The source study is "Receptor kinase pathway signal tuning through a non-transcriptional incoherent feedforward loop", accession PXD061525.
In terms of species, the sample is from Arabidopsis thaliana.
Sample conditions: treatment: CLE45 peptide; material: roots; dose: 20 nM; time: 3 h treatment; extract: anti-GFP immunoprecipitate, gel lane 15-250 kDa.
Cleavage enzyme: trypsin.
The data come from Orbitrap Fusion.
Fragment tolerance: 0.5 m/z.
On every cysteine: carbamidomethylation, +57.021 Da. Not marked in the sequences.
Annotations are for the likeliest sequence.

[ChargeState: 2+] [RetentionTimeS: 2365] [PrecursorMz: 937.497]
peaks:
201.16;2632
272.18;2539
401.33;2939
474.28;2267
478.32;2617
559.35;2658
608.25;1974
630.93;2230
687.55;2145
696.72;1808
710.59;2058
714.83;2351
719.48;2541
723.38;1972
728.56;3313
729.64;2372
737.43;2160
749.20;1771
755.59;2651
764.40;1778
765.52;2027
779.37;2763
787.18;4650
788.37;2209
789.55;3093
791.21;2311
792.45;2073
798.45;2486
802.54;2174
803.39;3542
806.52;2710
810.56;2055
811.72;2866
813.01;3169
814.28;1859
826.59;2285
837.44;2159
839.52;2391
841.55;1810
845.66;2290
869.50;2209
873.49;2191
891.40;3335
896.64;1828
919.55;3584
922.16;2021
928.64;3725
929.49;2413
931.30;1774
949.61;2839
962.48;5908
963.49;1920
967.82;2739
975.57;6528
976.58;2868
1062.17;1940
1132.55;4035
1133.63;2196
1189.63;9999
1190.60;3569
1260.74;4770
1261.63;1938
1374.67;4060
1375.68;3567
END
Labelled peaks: 478.32 [y(4)] | 719.48 [y(6) +IQ] | 891.40 [y(8) +TA] | 962.48 [y(9) +A] | 1132.55 [y(11) +GI] | 1189.63 [y(12) +G] | 1260.74 [y(13) +A] | 630.93 [y(13)++] | 1374.67 [y(14) +N] | 737.43 [y(15)++ +V] | 837.44 [y(17)++ +AE] | 201.16 [b(2) +SL] | 272.18 [b(3) +A] | 873.49 [y(8)-H2O] | 928.64 [prec-H2O++] | 963.49 [y(9) M+1] | 1133.63 [y(11) M+1] | 1190.60 [y(12) M+1] | 1261.63 [y(13) M+1] | 1375.68 [y(14) M+1]
Best hit: SLAEVNAGGIATAIQHHGK (confidence 99%)
Modified residues: none | Chemical formula: C80H132N26O26 | Theoretical neutral mass: 1872.9806 Da | Backbone bonds with an ion: 11 of 18